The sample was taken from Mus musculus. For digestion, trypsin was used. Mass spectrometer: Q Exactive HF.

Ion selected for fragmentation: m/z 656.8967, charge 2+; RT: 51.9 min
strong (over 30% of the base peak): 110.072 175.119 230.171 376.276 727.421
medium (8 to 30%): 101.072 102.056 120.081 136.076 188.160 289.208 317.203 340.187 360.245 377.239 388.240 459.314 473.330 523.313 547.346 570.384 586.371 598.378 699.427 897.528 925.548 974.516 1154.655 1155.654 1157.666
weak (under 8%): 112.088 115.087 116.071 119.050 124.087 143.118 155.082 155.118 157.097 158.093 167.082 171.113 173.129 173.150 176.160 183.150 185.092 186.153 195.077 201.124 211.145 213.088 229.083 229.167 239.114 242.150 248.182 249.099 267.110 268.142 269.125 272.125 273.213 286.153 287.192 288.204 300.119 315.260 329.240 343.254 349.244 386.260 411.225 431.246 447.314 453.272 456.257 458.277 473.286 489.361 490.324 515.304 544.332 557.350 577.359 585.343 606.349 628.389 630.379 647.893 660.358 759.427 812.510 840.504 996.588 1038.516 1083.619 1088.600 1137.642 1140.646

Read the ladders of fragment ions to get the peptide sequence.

Precursor neutral mass is 1311.779 Da (m/z 656.8967, charge state 2+).

y-ion ladder, read starting at the C-terminus, from H2O plus a proton (19.018):
y1 175.119: +156.101 = R
y 473.286: +298.167 = a stretch of undetermined residues
y 586.371: +113.085 = L/I
y 925.548: +339.177 = a stretch of undetermined residues
y 996.588: +71.040 = A
The gap from the last y ion to the whole peptide (MH+) is 316.20, which corresponds to S with the terminal +229.16

b ladder as read from the N-terminus, with a proton (1.007) as the base:
b1 317.203: +316.196 = S with the terminal +229.16
b2 388.240: +71.037 = A
b4 598.378: +210.138 = maybe L/I + P; order not shown
b5 727.421: +129.043 = E
b6 840.504: +113.083 = L/I
b7 897.528: +57.024 = G
Delta mass, final b ion to full peptide (MH+ minus water): 397.25 = a stretch of undetermined residues

From b 897.528, y 175.119 and the neutral mass: 241.15 = maybe L/I + Q; order not shown

Result: [TMT6plex]-SA[gap 210.138]ELG[gap 241.15]R, incomplete where a mass is shown. Each L may be isoleucine.

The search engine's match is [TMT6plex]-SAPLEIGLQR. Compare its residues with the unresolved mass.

The gap of 210.138 is PL, calculated 210.137.
The gap of 241.15 is LQ, calculated 241.143.
The peptide's calculated mass is 1311.771 Da.

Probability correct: 99%
Peak annotations:
Q immonium	101.072
E immonium	102.056
R-17 immonium	112.088
y1-17	158.093
y1	175.119
whole tag	230.171
y2-17	286.153
a1	289.208
b1	317.203
int. PLE	340.187
a2	360.245
b2	388.240
int. APLE	411.225
int. PLEI	453.272
y4-17	456.257
y4	473.286
a4	570.384
y5	586.371
b4	598.378
p-18^2	647.893
a5	699.427
b5	727.421
a6	812.510
b6	840.504
b7	897.528
y8	925.548
y9	996.588